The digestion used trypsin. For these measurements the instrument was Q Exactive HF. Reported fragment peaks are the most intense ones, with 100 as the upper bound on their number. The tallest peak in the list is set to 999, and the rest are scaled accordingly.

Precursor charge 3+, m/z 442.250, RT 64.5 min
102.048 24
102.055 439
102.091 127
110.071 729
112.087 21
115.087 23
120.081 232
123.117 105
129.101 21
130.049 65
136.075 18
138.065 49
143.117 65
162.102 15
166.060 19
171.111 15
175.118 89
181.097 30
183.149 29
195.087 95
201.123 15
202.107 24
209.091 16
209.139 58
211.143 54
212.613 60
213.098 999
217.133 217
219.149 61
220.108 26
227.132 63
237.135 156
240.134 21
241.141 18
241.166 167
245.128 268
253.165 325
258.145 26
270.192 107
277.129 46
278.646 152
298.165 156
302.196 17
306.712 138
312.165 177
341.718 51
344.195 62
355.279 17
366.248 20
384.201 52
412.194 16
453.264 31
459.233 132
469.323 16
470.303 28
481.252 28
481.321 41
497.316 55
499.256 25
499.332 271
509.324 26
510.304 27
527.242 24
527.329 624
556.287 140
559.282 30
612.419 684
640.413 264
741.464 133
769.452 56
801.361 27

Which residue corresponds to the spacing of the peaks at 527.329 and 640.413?
Observed 113.084, residue mass 113.084, matched to leucine or isoleucine (L/I).

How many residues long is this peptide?
Number of residues: 12.

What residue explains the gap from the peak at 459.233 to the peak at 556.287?
The observed gap, 97.054, agrees with the residue mass of proline (P), 97.053.

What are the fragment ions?
213.098: y2, 312.165: y3, 459.233: y4, 556.287: y5, 278.646: y5++, 270.192: b2, 470.303: b4, 527.329: b5, 640.413: b6, 769.452: b7, 195.087: y2-H2O, 253.165: b2-NH3, 366.248: b3-NH3, 509.324: b5-H2O, 510.304: b5-NH3, 355.279: a3, 499.332: a5, 612.419: a6, 741.464: a7, 143.117: internal-GL-CO, 171.111: internal-GL, 201.123: internal-LS, 209.139: internal-VH-CO, 217.133: internal-PF-CO, 237.135: internal-VH, 240.134: internal-LSG-H2O, 245.128: internal-PF, 258.145: internal-LSG, 344.195: internal-PFV, 384.201: internal-FVH, 481.252: internal-PFVH, 102.055: immonium E, 110.071: immonium H, 112.087: immonium R-NH3, 120.081: immonium F

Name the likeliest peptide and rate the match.
LRLSGLEPFVHG
Certainty: very strong

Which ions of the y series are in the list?
y2, y3, y4 and y5.